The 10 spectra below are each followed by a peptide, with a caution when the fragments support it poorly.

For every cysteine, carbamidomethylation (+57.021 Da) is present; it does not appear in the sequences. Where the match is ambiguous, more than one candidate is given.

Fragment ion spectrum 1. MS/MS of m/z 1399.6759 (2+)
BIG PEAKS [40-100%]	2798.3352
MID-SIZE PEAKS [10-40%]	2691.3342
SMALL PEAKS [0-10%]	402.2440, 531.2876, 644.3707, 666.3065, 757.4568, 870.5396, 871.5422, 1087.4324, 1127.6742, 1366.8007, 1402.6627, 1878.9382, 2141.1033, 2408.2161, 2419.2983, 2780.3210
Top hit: unknown

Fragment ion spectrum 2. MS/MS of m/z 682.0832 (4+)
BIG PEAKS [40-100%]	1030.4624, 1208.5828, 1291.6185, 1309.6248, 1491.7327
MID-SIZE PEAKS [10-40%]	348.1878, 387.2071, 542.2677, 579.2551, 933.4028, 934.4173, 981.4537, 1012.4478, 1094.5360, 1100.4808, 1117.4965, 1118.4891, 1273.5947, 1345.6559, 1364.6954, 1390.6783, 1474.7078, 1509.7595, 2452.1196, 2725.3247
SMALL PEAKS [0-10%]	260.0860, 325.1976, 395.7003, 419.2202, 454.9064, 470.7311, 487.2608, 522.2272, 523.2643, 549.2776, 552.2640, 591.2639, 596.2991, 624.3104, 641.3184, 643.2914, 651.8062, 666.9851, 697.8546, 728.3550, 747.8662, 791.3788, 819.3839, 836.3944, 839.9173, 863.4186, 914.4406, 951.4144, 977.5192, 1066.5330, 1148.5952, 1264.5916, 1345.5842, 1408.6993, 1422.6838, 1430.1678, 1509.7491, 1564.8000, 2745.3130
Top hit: none found

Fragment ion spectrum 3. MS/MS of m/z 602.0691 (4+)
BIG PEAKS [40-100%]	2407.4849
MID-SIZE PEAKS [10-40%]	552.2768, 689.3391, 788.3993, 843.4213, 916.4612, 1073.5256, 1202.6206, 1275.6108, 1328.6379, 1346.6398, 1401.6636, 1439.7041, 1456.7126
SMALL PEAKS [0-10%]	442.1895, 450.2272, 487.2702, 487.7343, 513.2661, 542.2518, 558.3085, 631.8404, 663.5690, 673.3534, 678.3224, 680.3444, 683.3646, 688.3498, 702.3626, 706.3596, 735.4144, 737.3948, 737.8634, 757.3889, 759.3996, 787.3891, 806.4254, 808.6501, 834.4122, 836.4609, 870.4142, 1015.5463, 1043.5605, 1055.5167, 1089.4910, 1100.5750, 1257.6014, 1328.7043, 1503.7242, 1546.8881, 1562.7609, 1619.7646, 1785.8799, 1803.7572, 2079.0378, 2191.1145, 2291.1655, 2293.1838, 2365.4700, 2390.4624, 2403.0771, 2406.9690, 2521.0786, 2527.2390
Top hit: ITLTGVHQVPTENVQVHFTER 90%
PTMs: none; Molecular formula: C106H169N31O33; Bond coverage: 8 of 20; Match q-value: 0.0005
Annotation: [(552.2768, "y4"), (689.3391, "y5"), (788.3993, "y6"), (916.4612, "y7"), (1015.5463, "y8"), (680.3444, "y11(2+)"), (1456.7126, "y12"), (2191.1145, "y19"), (450.2272, "y7-17(2+)"), (1439.7041, "y12-17")]

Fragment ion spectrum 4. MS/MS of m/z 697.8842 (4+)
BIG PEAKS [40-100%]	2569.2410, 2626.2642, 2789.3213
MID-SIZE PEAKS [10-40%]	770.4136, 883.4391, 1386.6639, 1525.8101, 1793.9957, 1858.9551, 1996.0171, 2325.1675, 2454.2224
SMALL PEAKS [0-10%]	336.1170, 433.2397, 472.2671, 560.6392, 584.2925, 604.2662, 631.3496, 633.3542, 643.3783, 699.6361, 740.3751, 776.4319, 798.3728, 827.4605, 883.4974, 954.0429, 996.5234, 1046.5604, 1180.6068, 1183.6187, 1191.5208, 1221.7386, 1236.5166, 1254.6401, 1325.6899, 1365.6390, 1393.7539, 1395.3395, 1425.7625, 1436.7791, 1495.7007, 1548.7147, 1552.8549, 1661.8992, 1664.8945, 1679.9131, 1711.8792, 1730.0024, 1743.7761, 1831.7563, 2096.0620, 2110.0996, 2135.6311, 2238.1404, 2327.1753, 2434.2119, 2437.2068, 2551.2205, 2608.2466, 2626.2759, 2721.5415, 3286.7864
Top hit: RW[+15.9949]LPAGDALLQM[+15.9949]ITIHLPSPVTAQK 35%
Annotation: [(643.3783, "y6"), (827.4605, "y8"), (776.4319, "y14(2+)"), (1679.9131, "y15"), (560.6392, "y15(3+)"), (1046.5604, "y19(2+)"), (472.2671, "b3"), (883.4391, "b8"), (996.5234, "b9"), (1661.8992, "y15-18")]

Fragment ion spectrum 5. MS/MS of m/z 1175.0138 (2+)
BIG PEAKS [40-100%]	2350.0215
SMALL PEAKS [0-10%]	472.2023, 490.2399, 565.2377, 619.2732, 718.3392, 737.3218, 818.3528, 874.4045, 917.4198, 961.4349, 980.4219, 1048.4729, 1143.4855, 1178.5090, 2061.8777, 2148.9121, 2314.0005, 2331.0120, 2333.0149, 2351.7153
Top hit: VTSPCCIVTSTYGWTANM[+15.9949]ER 90%
PTMs: oxidation on M18; Molecular formula: C98H153N27O34S3; Bond coverage: 8 of 19; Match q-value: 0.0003
Annotation: [(565.2377, "y4"), (737.3218, "y6"), (980.4219, "y8"), (1143.4855, "y9"), (2061.8777, "y17"), (2148.9121, "y18"), (818.3528, "b7"), (917.4198, "b8")]

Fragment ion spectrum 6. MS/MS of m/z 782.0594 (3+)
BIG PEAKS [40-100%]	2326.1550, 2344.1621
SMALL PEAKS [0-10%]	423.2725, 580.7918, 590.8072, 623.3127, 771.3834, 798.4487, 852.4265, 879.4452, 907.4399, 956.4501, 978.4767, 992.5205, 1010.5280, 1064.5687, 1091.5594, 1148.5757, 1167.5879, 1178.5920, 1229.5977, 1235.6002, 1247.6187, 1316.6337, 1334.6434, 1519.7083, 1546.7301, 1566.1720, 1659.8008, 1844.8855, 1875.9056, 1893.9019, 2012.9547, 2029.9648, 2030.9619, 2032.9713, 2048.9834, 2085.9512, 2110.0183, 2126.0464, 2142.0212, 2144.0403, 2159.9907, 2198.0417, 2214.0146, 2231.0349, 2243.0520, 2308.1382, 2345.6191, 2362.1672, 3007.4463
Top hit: SLLHGDFHALSS[-18.0106]SPDLFSYIR 65%; SLLHGDFHALS[-18.0106]SSPDLFSYIR 15%; SLLHGDFHALSSS[-18.0106]PDLFSYIR 5%
The peaks do not settle the modification site.
Annotation, taking the likeliest candidate: [(798.4487, "y6"), (1010.5280, "y8"), (2030.9619, "y18"), (2144.0403, "y19"), (623.3127, "b6"), (907.4399, "b8"), (978.4767, "b9"), (1091.5594, "b10"), (1178.5920, "b11"), (1247.6187, "b12"), (1334.6434, "b13"), (1546.7301, "b15"), (1659.8008, "b16"), (1893.9019, "b18"), (992.5205, "y8-18"), (1148.5757, "y10-18"), (1235.6002, "y11-18"), (852.4265, "y15-18(2+)"), (2012.9547, "y18-18"), (2126.0464, "y19-18"), (580.7918, "b11-18(2+)"), (1229.5977, "b12-18"), (1316.6337, "b13-18"), (1875.9056, "b18-18"), (879.4452, "a8"), (2344.1621, "prec")]

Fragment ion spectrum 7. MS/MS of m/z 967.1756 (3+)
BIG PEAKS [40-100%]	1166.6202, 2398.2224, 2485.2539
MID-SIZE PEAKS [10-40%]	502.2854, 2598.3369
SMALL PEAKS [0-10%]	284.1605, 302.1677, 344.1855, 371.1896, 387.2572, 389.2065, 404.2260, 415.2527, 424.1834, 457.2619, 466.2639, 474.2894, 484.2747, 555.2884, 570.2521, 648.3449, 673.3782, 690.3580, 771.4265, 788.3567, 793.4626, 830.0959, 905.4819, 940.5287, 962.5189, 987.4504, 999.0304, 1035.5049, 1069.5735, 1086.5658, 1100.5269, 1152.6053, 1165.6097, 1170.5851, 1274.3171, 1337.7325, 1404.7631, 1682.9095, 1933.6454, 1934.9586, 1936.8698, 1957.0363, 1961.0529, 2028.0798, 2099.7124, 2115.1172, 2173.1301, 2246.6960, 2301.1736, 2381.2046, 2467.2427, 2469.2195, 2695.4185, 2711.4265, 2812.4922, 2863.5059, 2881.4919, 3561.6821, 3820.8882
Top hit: STILSPEGSAQFAAQIFGLNNHLVWAK 90%
PTMs: none; Molecular formula: C133H203N35O38; Bond coverage: 11 of 26; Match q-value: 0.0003
Annotation: [(404.2260, "y3"), (1957.0363, "y17"), (2028.0798, "y18"), (2115.1172, "y19"), (1086.5658, "y20(2+)"), (2301.1736, "y21"), (2398.2224, "y22"), (2485.2539, "y23"), (2598.3369, "y24"), (2711.4265, "y25"), (2812.4922, "y26"), (302.1677, "b3"), (415.2527, "b4"), (502.2854, "b5"), (2381.2046, "y22-17"), (2467.2427, "y23-18"), (284.1605, "b3-18"), (484.2747, "b5-18"), (387.2572, "a4"), (474.2894, "a5"), (570.2521, "int(PEGSAQ)")]

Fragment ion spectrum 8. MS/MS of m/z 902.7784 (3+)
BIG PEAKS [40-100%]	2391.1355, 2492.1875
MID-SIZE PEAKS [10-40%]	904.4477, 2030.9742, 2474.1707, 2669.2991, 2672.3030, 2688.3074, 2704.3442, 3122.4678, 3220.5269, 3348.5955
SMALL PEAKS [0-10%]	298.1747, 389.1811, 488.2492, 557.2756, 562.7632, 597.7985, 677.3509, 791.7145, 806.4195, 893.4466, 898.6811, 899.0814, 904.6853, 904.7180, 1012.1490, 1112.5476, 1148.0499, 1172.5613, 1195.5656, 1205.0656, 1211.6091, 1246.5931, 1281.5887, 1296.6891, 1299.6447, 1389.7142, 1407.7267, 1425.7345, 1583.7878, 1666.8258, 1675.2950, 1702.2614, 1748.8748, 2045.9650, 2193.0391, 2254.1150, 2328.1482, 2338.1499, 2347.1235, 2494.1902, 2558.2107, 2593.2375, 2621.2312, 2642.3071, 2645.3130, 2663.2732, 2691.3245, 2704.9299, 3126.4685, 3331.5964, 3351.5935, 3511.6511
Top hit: LTTPTYGDLNHLVSAT[-18.0106]M[+15.9949]SGVTTCLR 30%; LTTPTYGDLNHLVS[-18.0106]ATM[+15.9949]SGVTTCLR 5%
The peaks do not settle the modification site.
Annotation, taking the likeliest candidate: [(806.4195, "y7"), (893.4466, "y8"), (1281.5887, "y12"), (2193.0391, "y20"), (2391.1355, "y22"), (2492.1875, "y23"), (1246.5931, "y23(2+)"), (2593.2375, "y24"), (677.3509, "b6"), (1425.7345, "b13"), (1583.7878, "b15"), (1666.8258, "b16"), (2474.1707, "y23-18"), (298.1747, "b3-18"), (1195.5656, "b11-18"), (1407.7267, "b13-18")]

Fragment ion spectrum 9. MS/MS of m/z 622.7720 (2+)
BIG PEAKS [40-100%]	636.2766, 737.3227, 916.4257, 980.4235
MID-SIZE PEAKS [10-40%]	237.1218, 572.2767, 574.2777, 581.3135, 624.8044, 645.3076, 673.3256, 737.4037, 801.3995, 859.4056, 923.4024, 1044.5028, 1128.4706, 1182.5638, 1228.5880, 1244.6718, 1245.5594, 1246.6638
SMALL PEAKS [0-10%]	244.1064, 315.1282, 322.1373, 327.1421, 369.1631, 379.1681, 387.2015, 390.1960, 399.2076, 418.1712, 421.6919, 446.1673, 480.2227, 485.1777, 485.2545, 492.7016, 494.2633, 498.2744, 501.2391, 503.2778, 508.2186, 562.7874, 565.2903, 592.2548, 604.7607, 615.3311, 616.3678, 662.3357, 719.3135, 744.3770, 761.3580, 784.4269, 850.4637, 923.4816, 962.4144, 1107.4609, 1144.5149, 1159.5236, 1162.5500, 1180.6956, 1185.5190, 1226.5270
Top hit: TYGWTANM[+15.9949]ER 75%
Annotation: [(636.2766, "y5"), (737.3227, "y6"), (369.1631, "y6(2+)"), (923.4024, "y7"), (980.4235, "y8"), (322.1373, "b3"), (508.2186, "b4"), (501.2391, "y4-64"), (572.2767, "y5-64"), (673.3256, "y6-64"), (719.3135, "y6-18"), (859.4056, "y7-64"), (916.4257, "y8-64"), (962.4144, "y8-18"), (237.1218, "a2"), (480.2227, "a4")]

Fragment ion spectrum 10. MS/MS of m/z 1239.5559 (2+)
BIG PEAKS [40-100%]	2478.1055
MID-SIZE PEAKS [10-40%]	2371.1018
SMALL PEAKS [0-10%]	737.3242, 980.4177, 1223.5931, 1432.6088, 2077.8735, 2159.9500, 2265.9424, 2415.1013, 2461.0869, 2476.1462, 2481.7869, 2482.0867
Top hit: LVTSP[+15.9949]CCIVTSTYGWTANM[+15.9949]ER 35%
Annotation: [(737.3242, "y6"), (980.4177, "y8"), (1432.6088, "y12"), (2077.8735, "y17"), (2265.9424, "y19"), (2478.1055, "prec")]

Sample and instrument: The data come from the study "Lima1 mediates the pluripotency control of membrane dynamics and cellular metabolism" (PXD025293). The material is from Mus musculus. Protease for the digest: trypsin. The experiment used timsTOF Pro as its mass spectrometer. The peak lists were processed by MaxQuant, which moves fragments of known charge to their 1+ m/z.